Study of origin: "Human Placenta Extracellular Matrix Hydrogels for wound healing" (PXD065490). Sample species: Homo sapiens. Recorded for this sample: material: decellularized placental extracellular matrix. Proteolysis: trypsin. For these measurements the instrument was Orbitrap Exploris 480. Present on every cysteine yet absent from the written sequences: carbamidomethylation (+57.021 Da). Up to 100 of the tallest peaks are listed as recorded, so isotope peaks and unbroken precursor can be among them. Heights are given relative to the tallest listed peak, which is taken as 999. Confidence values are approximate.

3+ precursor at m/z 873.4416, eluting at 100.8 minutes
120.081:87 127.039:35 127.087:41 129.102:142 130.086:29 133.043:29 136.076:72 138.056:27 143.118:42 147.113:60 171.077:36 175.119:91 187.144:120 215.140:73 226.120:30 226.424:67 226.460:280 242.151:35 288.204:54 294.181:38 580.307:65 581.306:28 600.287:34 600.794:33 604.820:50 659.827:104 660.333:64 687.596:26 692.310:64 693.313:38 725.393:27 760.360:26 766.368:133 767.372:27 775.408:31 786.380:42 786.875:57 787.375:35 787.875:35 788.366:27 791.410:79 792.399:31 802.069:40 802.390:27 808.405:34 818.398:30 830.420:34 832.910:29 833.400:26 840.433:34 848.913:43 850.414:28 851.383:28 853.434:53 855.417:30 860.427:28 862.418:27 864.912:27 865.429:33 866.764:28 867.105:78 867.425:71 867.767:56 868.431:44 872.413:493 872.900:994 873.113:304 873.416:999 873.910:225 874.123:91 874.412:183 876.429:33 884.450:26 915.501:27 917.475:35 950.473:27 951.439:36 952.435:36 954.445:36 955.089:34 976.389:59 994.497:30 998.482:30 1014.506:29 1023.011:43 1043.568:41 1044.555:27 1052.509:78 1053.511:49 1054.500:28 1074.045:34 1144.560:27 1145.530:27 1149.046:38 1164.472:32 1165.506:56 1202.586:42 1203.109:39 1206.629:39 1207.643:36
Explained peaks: 129.102: y1-H2O; 187.144: a2; 215.140: b2; 136.076: imm. Y; 867.425: b8; 147.113: y1; 868.431: b8 iso1; 1023.011: b18++; 1202.586: y21++; 1043.568: y9; 1206.629: y10; 954.445: b9; 917.475: y16-NH3++; 876.429: y15++; 994.497: y17++; 1014.506: y18-NH3++; 832.910: y14++; 130.086: y1-NH3; 1144.560: b20++; 788.366: b14++; 915.501: y8
ID: TLEQ[Deamidated]TGHVSSENKYQDILNEIAK
Assignment confidence: fair
Other contenders: TLEQTGHVSSENKYQDILNEIAK at M+1 (speculative)
The extra dalton could be deamidation or an isotope peak.